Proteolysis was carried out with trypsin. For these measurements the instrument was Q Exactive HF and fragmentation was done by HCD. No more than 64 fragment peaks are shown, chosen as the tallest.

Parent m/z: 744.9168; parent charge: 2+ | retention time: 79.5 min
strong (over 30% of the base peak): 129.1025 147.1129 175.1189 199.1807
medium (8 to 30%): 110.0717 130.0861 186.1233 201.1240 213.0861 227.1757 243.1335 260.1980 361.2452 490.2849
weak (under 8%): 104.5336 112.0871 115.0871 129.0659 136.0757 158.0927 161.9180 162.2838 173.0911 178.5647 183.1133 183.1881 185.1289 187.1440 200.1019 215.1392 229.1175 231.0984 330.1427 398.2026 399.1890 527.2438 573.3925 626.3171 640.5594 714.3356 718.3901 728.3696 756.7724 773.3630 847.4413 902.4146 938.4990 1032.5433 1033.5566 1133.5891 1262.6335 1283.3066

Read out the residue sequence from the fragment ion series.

The precursor ion (m/z 744.9168, charge 2+) has a neutral mass of 1487.819 Da.

Start at 19.018 (water plus a proton) and follow the y series from the C-terminus:
y1 147.1129: +128.0951 = K
y2 260.1980: +113.0851 = L/I
y3 361.2452: +101.0472 = T
y4 490.2849: +129.0397 = E
y6 718.3901: +228.1052 = tentatively D + L/I, or E + V, or M + P, or N + N, order unknown
y7 847.4413: +129.0512 = E
y9 1032.5433: +185.1020 = tentatively G + K, order unknown
y10 1133.5891: +101.0458 = T
y11 1262.6335: +129.0444 = E
Last y -> MH+ (whole peptide): 226.19 = an unassigned stretch

Partial sequence: [gap 226.19]ET[gap 185.1020]E[gap 228.1052]ETLK. Read L as L or I.

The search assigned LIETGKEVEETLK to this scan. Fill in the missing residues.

226.19 Da is LI, whose residues add up to 226.168.
185.1020 Da is GK, whose residues add up to 185.116.
228.1052 Da is VE, whose residues add up to 228.111.
Calculated mass 1487.808 Da; observed 1487.819 Da.

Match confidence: near certain
Peak assignments: 129.1025 = y1-H2O; 130.0861 = y1-NH3; 147.1129 = y1; 186.1233 = int. GK; 187.1440 = int. TL-CO; 199.1807 = a2; 201.1240 = int. EV-CO; 213.0861 = int. ET-H2O; 215.1392 = int. TL; 227.1757 = b2; 229.1175 = int. EV; 231.0984 = int. ET; 243.1335 = int. IE; 260.1980 = y2; 361.2452 = y3; 490.2849 = y4; 718.3901 = y6; 847.4413 = y7; 1032.5433 = y9; 1133.5891 = y10; 1262.6335 = y11